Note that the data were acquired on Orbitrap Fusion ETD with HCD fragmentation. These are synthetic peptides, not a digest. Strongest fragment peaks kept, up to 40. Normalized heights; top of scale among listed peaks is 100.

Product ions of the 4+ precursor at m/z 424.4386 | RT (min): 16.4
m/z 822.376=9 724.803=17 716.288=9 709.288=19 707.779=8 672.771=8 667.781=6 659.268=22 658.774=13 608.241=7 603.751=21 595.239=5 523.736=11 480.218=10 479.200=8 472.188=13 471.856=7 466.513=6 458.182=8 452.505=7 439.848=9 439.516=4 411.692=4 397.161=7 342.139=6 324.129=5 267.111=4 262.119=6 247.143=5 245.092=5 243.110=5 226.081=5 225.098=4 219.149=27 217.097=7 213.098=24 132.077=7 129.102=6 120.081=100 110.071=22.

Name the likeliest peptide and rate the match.
VFNQC[Carbamidomethyl]SHLTEHEHG [0.99]

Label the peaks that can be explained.
213.098 (y2), 342.139 (y3), 479.200 (y4), 608.241 (y5), 709.288 (y6), 822.376 (y7), 411.692 (y7^2+), 480.218 (y8^2+), 523.736 (y9^2+), 603.751 (y10^2+), 667.781 (y11^2+), 724.803 (y12^2+), 247.143 (b2), 324.129 (y3-H2O), 658.774 (y11-H2O^2+), 659.268 (y11-NH3^2+), 716.288 (y12-NH3^2+), 219.149 (a2), 225.098 (internal SH), 243.110 (internal NQ), 262.119 (internal FN), 267.111 (internal EH), 110.071 (imm. H), 120.081 (imm. F)